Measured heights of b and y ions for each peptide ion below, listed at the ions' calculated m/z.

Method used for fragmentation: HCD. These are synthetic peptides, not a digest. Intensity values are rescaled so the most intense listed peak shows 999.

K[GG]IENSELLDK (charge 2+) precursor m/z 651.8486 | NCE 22
peak 147.113 / 110 (y1)
peak 262.140 / 220 (y2)
peak 356.229 / 370 (b2)
peak 375.224 / 140 (y3)
peak 485.272 / 140 (b3)
peak 488.308 / 90 (y4)
peak 578.796 / 20 (b9++)
peak 599.315 / 40 (b4)
peak 617.350 / 40 (y5)
peak 686.347 / 40 (b5)
peak 704.383 / 80 (y6)
peak 815.389 / 60 (b6)
peak 818.425 / 200 (y7)
peak 928.473 / 110 (b7)
peak 947.468 / 999 (y8)
peak 1041.557 / 180 (b8)
peak 1060.552 / 110 (y9)
peak 1156.584 / 140 (b9)

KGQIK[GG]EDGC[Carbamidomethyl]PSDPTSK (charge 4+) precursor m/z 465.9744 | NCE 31
peak 147.113 / 230 (y1)
peak 186.124 / 20 (b2)
peak 216.626 / 280 (y4++)
peak 234.145 / 180 (y2)
peak 314.182 / 100 (b3)
peak 335.193 / 190 (y3)
peak 366.182 / 340 (y7++)
peak 399.727 / 40 (b6++)
peak 427.266 / 400 (b4)
peak 432.245 / 999 (y4)
peak 457.241 / 200 (b7++)
peak 485.751 / 150 (b8++)
peak 547.272 / 330 (y5)
peak 565.767 / 230 (b9++)
peak 634.304 / 190 (y6)
peak 669.404 / 70 (b5)
peak 731.357 / 480 (y7)
peak 798.447 / 40 (b6)
peak 913.474 / 60 (b7)
peak 1130.526 / 50 (b9)

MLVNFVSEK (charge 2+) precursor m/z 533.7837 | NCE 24
peak 147.113 / 20 (y1)
peak 245.132 / 699 (b2)
peak 276.155 / 10 (y2)
peak 344.200 / 110 (b3)
peak 363.187 / 110 (y3)
peak 411.721 / 50 (y7++)
peak 458.243 / 20 (b4)
peak 462.256 / 70 (y4)
peak 468.263 / 50 (y8++)
peak 605.312 / 20 (b5)
peak 609.324 / 90 (y5)
peak 704.380 / 10 (b6)
peak 723.367 / 420 (y6)
peak 822.436 / 999 (y7)
peak 935.520 / 210 (y8)

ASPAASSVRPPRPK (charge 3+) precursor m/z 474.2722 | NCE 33
peak 159.076 / 116 (b2)
peak 244.166 / 21 (y2)
peak 327.166 / 11 (b4)
peak 468.791 / 21 (y8++)
peak 512.307 / 116 (y9++)
peak 547.825 / 641 (y10++)
peak 583.344 / 999 (y11++)
peak 594.372 / 74 (y5)
peak 631.870 / 862 (y12++)
peak 675.386 / 21 (y13++)

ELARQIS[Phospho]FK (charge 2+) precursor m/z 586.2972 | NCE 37
peak 147.113 / 999 (y1)
peak 243.134 / 200 (b2)
peak 294.181 / 220 (y2)
peak 470.272 / 280 (b4)
peak 598.331 / 370 (b5)
peak 711.415 / 220 (b6)

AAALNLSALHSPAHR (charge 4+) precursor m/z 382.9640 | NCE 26
peak 143.081 / 410 (b2)
peak 175.119 / 140 (y1)
peak 214.119 / 220 (b3)
peak 235.458 / 10 (y6+++)
peak 240.638 / 30 (y4++)
peak 273.152 / 10 (y7+++)
peak 284.154 / 30 (y5++)
peak 296.831 / 20 (y8+++)
peak 312.178 / 50 (y2)
peak 325.842 / 60 (y9+++)
peak 327.203 / 70 (b4)
peak 352.683 / 400 (y6++)
peak 363.537 / 20 (y10+++)
peak 401.551 / 10 (y11+++)
peak 409.225 / 250 (y7++)
peak 439.246 / 40 (y12+++)
peak 441.246 / 150 (b5)
peak 444.744 / 400 (y8++)
peak 480.268 / 460 (y4)
peak 488.260 / 999 (y9++)
peak 544.802 / 360 (y10++)
peak 554.330 / 50 (b6)
peak 567.300 / 480 (y5)
peak 601.823 / 689 (y11++)
peak 609.336 / 20 (b13++)
peak 658.365 / 120 (y12++)
peak 693.884 / 20 (y13++)
peak 704.359 / 260 (y6)
peak 817.443 / 50 (y7)
peak 888.480 / 30 (y8)
peak 975.512 / 40 (y9)

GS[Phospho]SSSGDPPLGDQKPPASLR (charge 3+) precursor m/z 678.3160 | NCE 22
peak 175.119 / 20 (y1)
peak 320.692 / 30 (y6++)
peak 448.769 / 60 (y8++)
peak 534.793 / 50 (y10++)
peak 639.862 / 30 (y12++)
peak 658.172 / 80 (b7)
peak 688.388 / 999 (y13++)
peak 745.902 / 70 (y14++)
peak 774.412 / 230 (y15++)
peak 817.928 / 150 (y16++)
peak 861.444 / 120 (y17++)
peak 904.961 / 50 (y18++)

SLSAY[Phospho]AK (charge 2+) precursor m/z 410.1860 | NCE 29
peak 147.113 / 80 (y1)
peak 201.123 / 200 (b2)
peak 218.150 / 100 (y2)
peak 461.180 / 220 (y3)
peak 532.217 / 120 (y4)
peak 619.249 / 999 (y5)
peak 673.259 / 10 (b6)
peak 732.333 / 10 (y6)

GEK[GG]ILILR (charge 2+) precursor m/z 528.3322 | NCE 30
peak 175.119 / 230 (y1)
peak 187.071 / 110 (b2)
peak 288.203 / 340 (y2)
peak 401.287 / 480 (y3)
peak 429.209 / 500 (b3)
peak 435.300 / 519 (y6++)
peak 499.821 / 190 (y7++)
peak 514.371 / 869 (y4)
peak 542.293 / 170 (b4)
peak 627.455 / 999 (y5)
peak 655.377 / 100 (b5)
peak 768.461 / 70 (b6)
peak 869.593 / 300 (y6)
peak 881.545 / 20 (b7)

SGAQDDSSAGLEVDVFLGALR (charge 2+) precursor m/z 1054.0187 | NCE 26
peak 175.119 / 110 (y1)
peak 216.098 / 60 (b3)
peak 288.203 / 100 (y2)
peak 344.156 / 120 (b4)
peak 359.240 / 30 (y3)
peak 416.262 / 410 (y4)
peak 459.183 / 110 (b5)
peak 529.346 / 200 (y5)
peak 574.210 / 170 (b6)
peak 661.242 / 140 (b7)
peak 676.414 / 350 (y6)
peak 748.274 / 40 (b8)
peak 775.482 / 180 (y7)
peak 819.312 / 120 (b9)
peak 876.333 / 40 (b10)
peak 890.509 / 390 (y8)
peak 946.473 / 50 (y18++)
peak 989.578 / 390 (y9)
peak 1118.620 / 669 (y10)
peak 1217.528 / 50 (b13)
peak 1231.704 / 190 (y11)
peak 1288.726 / 999 (y12)
peak 1332.555 / 40 (b14)
peak 1359.763 / 440 (y13)
peak 1431.623 / 40 (b15)
peak 1446.795 / 340 (y14)
peak 1533.827 / 260 (y15)
peak 1648.854 / 180 (y16)
peak 1763.881 / 230 (y17)

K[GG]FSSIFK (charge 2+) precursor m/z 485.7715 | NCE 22
peak 147.113 / 420 (y1)
peak 294.181 / 420 (y2)
peak 390.214 / 370 (b2)
peak 407.265 / 50 (y3)
peak 494.297 / 190 (y4)
peak 564.278 / 50 (b4)
peak 581.329 / 999 (y5)
peak 677.362 / 310 (b5)
peak 728.398 / 350 (y6)
peak 824.430 / 380 (b6)

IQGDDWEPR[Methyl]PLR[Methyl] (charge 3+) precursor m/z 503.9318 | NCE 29
peak 189.135 / 70 (y1)
peak 242.150 / 100 (b2)
peak 333.724 / 260 (y5++)
peak 398.245 / 40 (y6++)
peak 399.271 / 20 (y3)
peak 491.285 / 210 (y7++)
peak 548.799 / 140 (y8++)
peak 606.312 / 50 (y9++)
peak 634.823 / 999 (y10++)
peak 698.852 / 290 (y11++)

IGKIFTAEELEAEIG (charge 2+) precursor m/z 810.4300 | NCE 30
peak 171.113 / 110 (b2)
peak 189.123 / 999 (y2)
peak 299.208 / 180 (b3)
peak 412.292 / 310 (b4)
peak 495.269 / 230 (b9++)
peak 551.811 / 260 (b10++)
peak 559.360 / 380 (b5)
peak 616.332 / 669 (b11++)
peak 651.851 / 270 (b12++)
peak 660.408 / 170 (b6)
peak 716.372 / 180 (b13++)
peak 731.445 / 320 (b7)
peak 860.488 / 400 (b8)
peak 989.530 / 859 (b9)
peak 1102.614 / 470 (b10)
peak 1231.657 / 519 (b11)
peak 1302.694 / 380 (b12)
peak 1431.737 / 839 (b13)

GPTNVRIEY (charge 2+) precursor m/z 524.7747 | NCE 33
peak 155.081 / 430 (b2)
peak 182.081 / 659 (y1)
peak 256.129 / 130 (b3)
peak 311.124 / 30 (y2)
peak 369.716 / 10 (b7++)
peak 370.172 / 30 (b4)
peak 397.214 / 10 (y6++)
peak 424.208 / 40 (y3)
peak 434.238 / 30 (b8++)
peak 469.241 / 30 (b5)
peak 496.264 / 190 (y8++)
peak 580.309 / 440 (y4)
peak 625.342 / 190 (b6)
peak 679.377 / 380 (y5)
peak 738.426 / 110 (b7)
peak 793.420 / 789 (y6)
peak 867.468 / 180 (b8)
peak 894.468 / 999 (y7)